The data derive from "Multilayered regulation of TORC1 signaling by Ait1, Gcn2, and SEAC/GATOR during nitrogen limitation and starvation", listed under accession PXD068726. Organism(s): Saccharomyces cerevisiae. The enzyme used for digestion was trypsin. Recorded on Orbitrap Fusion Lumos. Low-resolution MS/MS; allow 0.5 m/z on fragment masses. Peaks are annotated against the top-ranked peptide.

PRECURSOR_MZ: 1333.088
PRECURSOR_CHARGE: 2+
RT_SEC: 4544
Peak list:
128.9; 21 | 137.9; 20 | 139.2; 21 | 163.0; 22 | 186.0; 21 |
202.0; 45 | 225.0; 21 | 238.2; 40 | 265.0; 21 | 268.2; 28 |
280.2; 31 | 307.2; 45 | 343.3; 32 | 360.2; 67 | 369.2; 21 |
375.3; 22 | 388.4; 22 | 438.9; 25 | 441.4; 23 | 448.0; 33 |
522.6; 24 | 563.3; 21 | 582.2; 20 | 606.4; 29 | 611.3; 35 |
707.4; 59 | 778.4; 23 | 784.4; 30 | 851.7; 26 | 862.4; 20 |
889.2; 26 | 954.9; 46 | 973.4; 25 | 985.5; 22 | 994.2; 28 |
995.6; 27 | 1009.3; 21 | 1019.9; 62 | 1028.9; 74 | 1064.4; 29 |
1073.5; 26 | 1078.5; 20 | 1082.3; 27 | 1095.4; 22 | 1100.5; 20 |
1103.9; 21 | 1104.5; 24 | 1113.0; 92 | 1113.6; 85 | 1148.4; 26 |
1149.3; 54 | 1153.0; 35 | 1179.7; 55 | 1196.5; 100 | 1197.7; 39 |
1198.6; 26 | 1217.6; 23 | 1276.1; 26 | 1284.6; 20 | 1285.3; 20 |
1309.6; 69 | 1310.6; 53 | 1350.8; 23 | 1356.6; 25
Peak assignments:
360.2 → y3
1095.4 → y11
1196.5 → y12
1309.6 → y13
994.2 → y19²⁺
1113.0 → y21²⁺
1276.1 → y25²⁺
202.0 → b2
441.4 → b5
889.2 → b9
1356.6 → b13
1078.5 → y11-NH3
1073.5 → b11-NH3
1284.6 → precursor-H3PO4²⁺
1197.7 → y12 isotope
1310.6 → y13 isotope
Interpretation: NSAAPAS(+79.97)PLSNEHITSSTNSGSDANR (low) or NSAAPASPLS(+79.97)NEHITSSTNSGSDANR (very low) or NS(+79.97)AAPASPLSNEHITSSTNSGSDANR (very low)
The site of the modification is ambiguous.
Protein: Target of rapamycin complex 1 subunit TCO89 (TCO89, Q08921)
Location: 540-565
Organism: Saccharomyces cerevisiae
Measured neutral mass: 2664.161 Da